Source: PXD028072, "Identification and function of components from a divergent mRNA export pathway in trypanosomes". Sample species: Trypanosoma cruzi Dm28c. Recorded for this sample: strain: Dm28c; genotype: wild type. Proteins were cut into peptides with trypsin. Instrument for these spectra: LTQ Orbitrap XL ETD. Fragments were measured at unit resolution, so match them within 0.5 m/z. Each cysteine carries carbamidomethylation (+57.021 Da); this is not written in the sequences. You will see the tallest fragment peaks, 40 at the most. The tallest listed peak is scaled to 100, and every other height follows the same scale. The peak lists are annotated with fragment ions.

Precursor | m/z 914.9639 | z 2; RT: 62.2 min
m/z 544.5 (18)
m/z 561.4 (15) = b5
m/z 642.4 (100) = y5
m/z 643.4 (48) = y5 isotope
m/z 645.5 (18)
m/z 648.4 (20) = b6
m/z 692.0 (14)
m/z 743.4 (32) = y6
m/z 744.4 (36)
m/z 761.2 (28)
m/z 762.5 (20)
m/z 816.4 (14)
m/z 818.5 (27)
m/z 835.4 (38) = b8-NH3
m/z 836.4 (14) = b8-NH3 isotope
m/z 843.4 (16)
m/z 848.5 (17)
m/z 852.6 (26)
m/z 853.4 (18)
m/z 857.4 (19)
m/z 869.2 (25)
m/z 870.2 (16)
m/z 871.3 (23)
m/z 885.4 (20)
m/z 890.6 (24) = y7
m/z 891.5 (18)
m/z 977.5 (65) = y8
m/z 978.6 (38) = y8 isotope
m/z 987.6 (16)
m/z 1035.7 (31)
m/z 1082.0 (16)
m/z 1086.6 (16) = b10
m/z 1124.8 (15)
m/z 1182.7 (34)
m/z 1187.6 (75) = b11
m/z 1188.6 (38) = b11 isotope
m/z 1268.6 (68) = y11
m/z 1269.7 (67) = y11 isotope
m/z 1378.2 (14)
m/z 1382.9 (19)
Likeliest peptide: AVYNISGFSFTPEQLR, 0.90
Molecular formula: C84H125N21O25 | Error: -1.3 ppm | Explained intensity: 56% | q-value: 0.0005 | From protein: dTDP-glucose 4,6-dehydratase (TCDM_01461, V5BU59) | Position in protein: 249-264 | Residues whose order the peaks leave open: A1-I5, G7-F8, P12-R16